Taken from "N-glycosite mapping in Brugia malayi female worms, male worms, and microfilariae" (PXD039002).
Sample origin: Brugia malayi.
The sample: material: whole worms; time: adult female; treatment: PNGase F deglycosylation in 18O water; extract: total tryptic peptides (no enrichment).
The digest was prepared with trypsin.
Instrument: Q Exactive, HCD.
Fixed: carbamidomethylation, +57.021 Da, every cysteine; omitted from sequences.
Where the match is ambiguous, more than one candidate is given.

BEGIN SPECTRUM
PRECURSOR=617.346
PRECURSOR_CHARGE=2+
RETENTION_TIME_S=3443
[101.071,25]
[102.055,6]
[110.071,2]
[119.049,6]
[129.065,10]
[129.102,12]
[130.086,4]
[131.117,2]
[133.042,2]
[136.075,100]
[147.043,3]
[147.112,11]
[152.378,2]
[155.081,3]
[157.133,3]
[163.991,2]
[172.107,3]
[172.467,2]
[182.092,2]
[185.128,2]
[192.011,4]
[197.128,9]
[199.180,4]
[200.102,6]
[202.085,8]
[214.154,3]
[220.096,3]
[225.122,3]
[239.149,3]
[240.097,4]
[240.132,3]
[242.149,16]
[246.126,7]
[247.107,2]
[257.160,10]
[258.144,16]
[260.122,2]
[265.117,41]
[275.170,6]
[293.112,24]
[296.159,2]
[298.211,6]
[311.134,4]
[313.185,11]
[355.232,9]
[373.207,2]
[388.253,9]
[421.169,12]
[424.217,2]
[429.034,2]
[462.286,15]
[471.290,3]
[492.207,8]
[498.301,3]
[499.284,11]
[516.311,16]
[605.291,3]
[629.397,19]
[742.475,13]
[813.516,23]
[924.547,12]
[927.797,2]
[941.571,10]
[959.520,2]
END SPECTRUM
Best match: YEQALIQIQK
Confidence: near certain
Modifications: none; Chemical formula: C56H92N14O17; Calculated monoisotopic mass: 1232.6765 Da; Matched intensity: 80%; Measured neutral mass: 1232.677 Da
Identified fragments: 101.07 immonium Q, 102.06 immonium E, 129.10 y1-H2O, 130.09 y1-NH3, 136.08 immonium Y, 147.11 y1, 157.13 int AL-CO, 172.11 int QA-CO, 185.13 int AL, 200.10 int QA, 214.15 int IQ-CO, 242.15 int IQ, 257.16 y2-H2O, 258.14 y2-NH3, 265.12 a2, 275.17 y2, 293.11 b2, 298.21 int ALI, 313.19 int QAL, 355.23 int LIQ, 388.25 y3, 421.17 b3, 471.29 y8(2+), 492.21 b4, 498.30 y4-H2O, 499.28 y4-NH3, 516.31 y4, 605.29 b5, 629.40 y5, 742.48 y6, 813.52 y7, 924.55 y8-NH3, 941.57 y8, 959.52 b8